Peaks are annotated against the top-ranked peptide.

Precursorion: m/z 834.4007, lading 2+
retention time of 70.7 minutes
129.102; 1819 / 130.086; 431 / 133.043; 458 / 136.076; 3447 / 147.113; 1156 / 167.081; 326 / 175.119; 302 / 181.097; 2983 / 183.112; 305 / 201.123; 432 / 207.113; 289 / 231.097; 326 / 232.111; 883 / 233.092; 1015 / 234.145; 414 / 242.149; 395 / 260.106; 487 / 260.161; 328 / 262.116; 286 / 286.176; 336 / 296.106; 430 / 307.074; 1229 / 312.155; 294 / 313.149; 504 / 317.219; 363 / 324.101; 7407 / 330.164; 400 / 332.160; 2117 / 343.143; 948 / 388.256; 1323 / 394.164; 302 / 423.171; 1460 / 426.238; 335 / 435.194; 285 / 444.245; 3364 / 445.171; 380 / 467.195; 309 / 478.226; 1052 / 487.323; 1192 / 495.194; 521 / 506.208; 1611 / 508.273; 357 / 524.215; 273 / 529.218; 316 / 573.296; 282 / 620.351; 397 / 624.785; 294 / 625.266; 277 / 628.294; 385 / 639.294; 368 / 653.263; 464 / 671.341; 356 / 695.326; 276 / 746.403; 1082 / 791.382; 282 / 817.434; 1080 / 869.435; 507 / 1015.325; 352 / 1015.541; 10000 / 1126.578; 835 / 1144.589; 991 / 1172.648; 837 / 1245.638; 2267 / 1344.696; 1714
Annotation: 147.113 is y1 +K, 317.219 is y3 +GI, 388.256 is y4 +A, 487.323 is y5 +V, 746.403 is y8 +GSD, 817.434 is y9 +A, 1015.541 is y11 +PT, 508.273 is y11++, 1144.589 is y12 +E, 1245.638 is y13 +T, 1344.696 is y14 +V, 324.101 is b2 +YC[Carbamidomethyl], 423.171 is b3 +V, 524.215 is b4 +T, 653.263 is b5 +E, 129.102 is y1-H2O, 130.086 is y1-NH3, 1126.578 is y12-H2O, 506.208 is b4-H2O, 296.106 is a2, 625.266 is a5, 183.112 is int VT-H2O, 201.123 is int VT, 231.097 is int TE, 232.111 is int C[Carbamidomethyl]V-CO, 242.149 is int AGI, 260.106 is int C[Carbamidomethyl]V, 312.155 is int VTE-H2O, 330.164 is int VTE, 133.043 is Imm-C(cam), 136.076 is Imm-Y
Best match: YC[Carbamidomethyl]VTEPTAGSDVAGIK - 0.99
PTMs: carbamidomethylation on C2 | Molecular formula: C71H114N18O26S | Calculated mass: 1666.7872 Da | Precursor error: -0.2 ppm | Bonds covered: 10 of 15 | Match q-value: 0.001 | Organism: Nematostella vectensis | Termini: one end was not made by the enzyme | Residues the ladder does not order: Y1-C2, P6-T7, G9-D11, G14-I15

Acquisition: Sampled organism(s): Nematostella vectensis. Proteins were digested with trypsin. Note that the data were acquired on Q Exactive with HCD fragmentation.